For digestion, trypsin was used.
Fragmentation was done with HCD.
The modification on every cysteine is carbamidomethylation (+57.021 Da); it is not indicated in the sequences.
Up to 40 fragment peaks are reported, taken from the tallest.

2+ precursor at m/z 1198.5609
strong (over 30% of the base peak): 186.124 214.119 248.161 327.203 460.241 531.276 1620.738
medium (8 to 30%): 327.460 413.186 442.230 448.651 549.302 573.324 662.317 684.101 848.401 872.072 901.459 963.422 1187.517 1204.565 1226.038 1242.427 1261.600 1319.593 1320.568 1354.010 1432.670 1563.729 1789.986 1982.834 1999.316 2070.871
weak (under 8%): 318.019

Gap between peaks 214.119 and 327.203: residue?
The peaks are 113.084 apart, matching leucine or isoleucine (L/I) with residue mass 113.084.

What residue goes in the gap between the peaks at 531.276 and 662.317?
With a residue mass of 131.040, methionine (M) matches the gap of 131.041.

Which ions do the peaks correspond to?
m/z 248.161: y2
m/z 460.241: y4
m/z 531.276: y5
m/z 662.317: y6
m/z 848.401: y7
m/z 963.422: y8
m/z 1204.565: y10
m/z 1319.593: y11
m/z 1432.670: y12
m/z 1563.729: y13
m/z 1620.738: y14
m/z 214.119: b2
m/z 327.203: b3
m/z 442.230: y4-18
m/z 186.124: a2

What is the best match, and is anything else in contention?
NVISSFQGMIDQLDWMAPDTK
Estimated confidence: strong, 90%
Alternative assignments: none close

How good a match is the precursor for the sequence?
Calc. m/z 1198.5667, error -4.8 ppm.

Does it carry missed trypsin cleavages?
No missed cleavages.

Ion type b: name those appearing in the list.
b2 and b3.